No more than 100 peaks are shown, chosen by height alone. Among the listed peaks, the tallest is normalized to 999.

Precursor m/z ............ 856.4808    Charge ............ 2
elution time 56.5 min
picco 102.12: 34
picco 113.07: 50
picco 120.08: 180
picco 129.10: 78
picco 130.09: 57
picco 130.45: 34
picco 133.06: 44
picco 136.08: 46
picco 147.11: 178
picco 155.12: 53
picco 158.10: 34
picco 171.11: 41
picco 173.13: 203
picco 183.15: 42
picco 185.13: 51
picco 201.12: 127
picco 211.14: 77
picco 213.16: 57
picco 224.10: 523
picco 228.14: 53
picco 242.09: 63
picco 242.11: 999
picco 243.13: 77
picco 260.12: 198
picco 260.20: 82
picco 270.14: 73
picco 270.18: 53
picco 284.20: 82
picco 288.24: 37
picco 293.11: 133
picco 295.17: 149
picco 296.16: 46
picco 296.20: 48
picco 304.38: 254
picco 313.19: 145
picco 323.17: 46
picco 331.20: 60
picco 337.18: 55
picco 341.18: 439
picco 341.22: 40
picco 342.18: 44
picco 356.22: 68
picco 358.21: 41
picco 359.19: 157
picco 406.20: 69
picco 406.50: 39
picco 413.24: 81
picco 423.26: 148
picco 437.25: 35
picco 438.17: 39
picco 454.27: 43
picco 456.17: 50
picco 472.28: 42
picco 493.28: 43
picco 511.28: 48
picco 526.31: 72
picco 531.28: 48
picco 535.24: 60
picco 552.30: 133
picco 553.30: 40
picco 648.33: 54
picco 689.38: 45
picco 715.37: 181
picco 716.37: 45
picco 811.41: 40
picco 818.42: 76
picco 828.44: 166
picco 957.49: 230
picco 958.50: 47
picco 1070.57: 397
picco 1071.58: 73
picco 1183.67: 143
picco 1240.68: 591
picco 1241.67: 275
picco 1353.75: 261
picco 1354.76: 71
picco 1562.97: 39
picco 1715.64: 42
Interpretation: ASTVLGIIELYEYLK - confident
Modifications: none
Molecular formula: C81H130N16O24
Calculated mass: 1710.9444 Da
Explained intensity: 67%
Bond coverage: 12 of 14
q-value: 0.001
Residues the ladder does not order: A1-T3
Explained peaks:
m/z 129.10: y1-H2O
m/z 130.09: y1-NH3
m/z 136.08: immonium Y
m/z 147.11: y1
m/z 171.11: internal LG
m/z 173.13: internal TV-CO
m/z 201.12: internal TV
m/z 213.16: internal VL
m/z 242.11: b3-H2O
m/z 243.13: internal IE
m/z 260.12: b3
m/z 260.20: y2
m/z 270.18: internal VLG
m/z 284.20: internal LGI
m/z 293.11: internal YE
m/z 331.20: a4
m/z 341.18: b4-H2O
m/z 342.18: b4-H2O M+1
m/z 356.22: internal IIE
m/z 359.19: b4
m/z 406.20: internal ELY
m/z 413.24: internal GIIE
m/z 423.26: y3
m/z 438.17: internal YEY-H2O
m/z 454.27: b5-H2O
m/z 456.17: internal YEY
m/z 472.28: b5
m/z 511.28: b6-H2O
m/z 535.24: internal ELYE
m/z 552.30: y4
m/z 553.30: y4 M+1
m/z 715.37: y5
m/z 716.37: y5 M+1
m/z 828.44: y6
m/z 957.49: y7
m/z 958.50: y7 M+1
m/z 1070.57: y8
m/z 1071.58: y8 M+1
m/z 1183.67: y9
m/z 1240.68: y10
m/z 1353.75: y11
m/z 1354.76: y11 M+1

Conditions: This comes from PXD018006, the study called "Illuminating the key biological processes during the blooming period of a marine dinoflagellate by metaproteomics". Sample organism: Prorocentrum donghaiense. Conditions of this sample: material: cells (field phytoplankton); setting: coastal sea, dinoflagellate bloom area; extract: tryptic peptides, high-pH reversed-phase fraction. The peptides result from digestion with trypsin. The spectra come from Q Exactive HF, and fragmentation was by HCD.